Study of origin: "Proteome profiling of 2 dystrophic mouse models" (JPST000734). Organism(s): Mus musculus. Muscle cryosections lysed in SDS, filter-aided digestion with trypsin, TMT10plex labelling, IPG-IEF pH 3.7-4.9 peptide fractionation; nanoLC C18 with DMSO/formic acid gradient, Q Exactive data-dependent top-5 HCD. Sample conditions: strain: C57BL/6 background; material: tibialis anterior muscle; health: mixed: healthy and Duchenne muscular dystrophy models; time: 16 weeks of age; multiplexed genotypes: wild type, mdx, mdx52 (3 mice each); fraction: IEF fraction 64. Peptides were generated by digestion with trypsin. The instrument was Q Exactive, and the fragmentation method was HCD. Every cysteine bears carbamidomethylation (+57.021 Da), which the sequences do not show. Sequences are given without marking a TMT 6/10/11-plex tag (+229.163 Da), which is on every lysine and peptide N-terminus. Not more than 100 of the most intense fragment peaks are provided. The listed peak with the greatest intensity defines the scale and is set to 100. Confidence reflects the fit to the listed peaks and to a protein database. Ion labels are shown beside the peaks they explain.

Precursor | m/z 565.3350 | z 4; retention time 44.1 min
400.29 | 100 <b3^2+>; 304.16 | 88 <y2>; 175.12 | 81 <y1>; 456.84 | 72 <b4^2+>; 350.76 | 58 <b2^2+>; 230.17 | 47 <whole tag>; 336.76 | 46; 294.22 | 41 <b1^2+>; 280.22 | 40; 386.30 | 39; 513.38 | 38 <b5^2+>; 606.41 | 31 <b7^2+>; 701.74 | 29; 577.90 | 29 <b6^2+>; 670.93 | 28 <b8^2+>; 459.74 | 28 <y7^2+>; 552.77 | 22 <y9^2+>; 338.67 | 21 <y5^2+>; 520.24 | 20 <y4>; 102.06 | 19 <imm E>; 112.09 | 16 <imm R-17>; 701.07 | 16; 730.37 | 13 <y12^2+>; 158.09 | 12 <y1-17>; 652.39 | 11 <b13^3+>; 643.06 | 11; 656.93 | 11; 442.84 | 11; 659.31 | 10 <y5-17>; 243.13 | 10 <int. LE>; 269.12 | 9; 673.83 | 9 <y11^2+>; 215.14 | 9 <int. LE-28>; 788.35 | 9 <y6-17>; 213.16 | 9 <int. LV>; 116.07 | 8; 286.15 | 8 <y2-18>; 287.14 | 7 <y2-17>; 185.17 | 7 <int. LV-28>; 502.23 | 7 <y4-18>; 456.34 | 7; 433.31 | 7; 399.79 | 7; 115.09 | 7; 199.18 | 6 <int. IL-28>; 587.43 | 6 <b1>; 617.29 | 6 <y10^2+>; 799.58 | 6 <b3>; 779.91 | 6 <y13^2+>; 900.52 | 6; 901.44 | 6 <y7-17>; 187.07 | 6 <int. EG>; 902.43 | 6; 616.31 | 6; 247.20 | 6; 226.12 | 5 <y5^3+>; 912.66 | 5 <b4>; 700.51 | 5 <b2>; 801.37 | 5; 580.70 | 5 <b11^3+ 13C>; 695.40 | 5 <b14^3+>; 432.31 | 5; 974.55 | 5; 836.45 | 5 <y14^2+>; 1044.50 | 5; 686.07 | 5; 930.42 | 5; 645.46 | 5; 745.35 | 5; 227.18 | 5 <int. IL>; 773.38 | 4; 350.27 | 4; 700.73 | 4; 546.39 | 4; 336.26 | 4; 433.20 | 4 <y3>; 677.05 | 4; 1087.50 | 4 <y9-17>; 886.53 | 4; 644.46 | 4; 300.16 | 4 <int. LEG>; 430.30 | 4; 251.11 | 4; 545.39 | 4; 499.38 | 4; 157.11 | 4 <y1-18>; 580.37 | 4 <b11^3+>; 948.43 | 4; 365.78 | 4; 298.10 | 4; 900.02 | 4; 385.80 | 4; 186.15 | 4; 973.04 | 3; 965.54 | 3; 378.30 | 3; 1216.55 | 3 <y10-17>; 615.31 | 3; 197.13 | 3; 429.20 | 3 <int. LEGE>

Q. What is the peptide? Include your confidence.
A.
1. KLVILEGELERSEER [0.99]

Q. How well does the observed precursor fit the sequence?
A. The mass error is +2.7 ppm, as the calculated m/z is 565.3335.

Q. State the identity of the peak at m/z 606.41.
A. The annotation at m/z 606.41 is b7^2+, which stands for the first 7 residues (KLVILEG), charge 2+.